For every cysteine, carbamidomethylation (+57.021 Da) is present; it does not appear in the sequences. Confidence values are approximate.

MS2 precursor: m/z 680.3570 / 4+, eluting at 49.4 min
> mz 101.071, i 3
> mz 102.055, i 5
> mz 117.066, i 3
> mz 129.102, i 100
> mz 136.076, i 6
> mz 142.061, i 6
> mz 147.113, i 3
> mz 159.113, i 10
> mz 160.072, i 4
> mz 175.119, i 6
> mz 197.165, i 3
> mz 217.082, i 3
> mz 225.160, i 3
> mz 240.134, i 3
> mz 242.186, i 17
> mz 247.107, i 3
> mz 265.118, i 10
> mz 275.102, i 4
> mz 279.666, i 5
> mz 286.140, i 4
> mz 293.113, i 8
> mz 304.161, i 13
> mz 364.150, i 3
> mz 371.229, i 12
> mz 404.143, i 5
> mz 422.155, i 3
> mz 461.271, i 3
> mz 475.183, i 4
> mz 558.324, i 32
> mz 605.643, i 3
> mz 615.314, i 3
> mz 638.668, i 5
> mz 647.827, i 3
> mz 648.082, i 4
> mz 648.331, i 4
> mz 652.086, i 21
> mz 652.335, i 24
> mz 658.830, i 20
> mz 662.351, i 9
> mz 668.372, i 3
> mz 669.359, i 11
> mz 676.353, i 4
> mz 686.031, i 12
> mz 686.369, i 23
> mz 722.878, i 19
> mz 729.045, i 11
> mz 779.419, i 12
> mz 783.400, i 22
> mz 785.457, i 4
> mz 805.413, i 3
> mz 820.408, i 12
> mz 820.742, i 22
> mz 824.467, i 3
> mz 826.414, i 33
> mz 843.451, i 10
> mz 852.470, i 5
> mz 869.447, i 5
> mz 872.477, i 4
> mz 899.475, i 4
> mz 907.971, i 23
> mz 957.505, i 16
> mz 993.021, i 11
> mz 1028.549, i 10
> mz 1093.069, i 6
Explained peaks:
- y(21)³⁺, 826.414
- y(22)⁴⁺ iso1, 652.335
- y(18)³⁺ iso1, 686.369
- y(15)²⁺, 907.971
- y(20)³⁺, 783.400
- y(22)⁴⁺, 652.086
- y(11)²⁺, 658.830
- y(12)²⁺, 722.878
- b(2), 242.186
- y(16)²⁺, 957.505
- y(2), 304.161
- y(18)³⁺, 686.031
- b(3), 371.229
- y(13)²⁺, 779.419
- y(17)²⁺, 993.021
- y(19)³⁺, 729.045
- y(14)²⁺, 843.451
- int(EY-CO), 265.118
- y(18)²⁺, 1028.549
- y(17)³⁺, 662.351
- int(EY), 293.113
- y(1), 175.119
- imm. Y, 136.076
- y(19)²⁺, 1093.069
- y(16)³⁺, 638.668
- int(EYE-H2O), 404.143
- imm. E, 102.055
- int(EY-H2O), 275.102
- int(SE), 217.082
- b(2)-NH3, 225.160
- imm. Q, 101.071
- y(10)²⁺, 615.314
- b(7), 805.413
- int(YEA), 364.150
- int(EYE), 422.155
Proposed peptide: LKEYEAAVEQLKSEQIRAQAEER
Probability correct: 99%
Modified residues: none; Formula: C116H192N34O41; Theoretical neutral mass: 2717.3984 Da; Bond coverage: 15 of 22; Neutral mass: 2717.399 Da; Residues the ladder does not order: E14-E21

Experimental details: Sample origin: Homo sapiens. Sample conditions: tag: TAP. Proteins were subjected to digestion with trypsin. The experiment used HCD for fragmentation.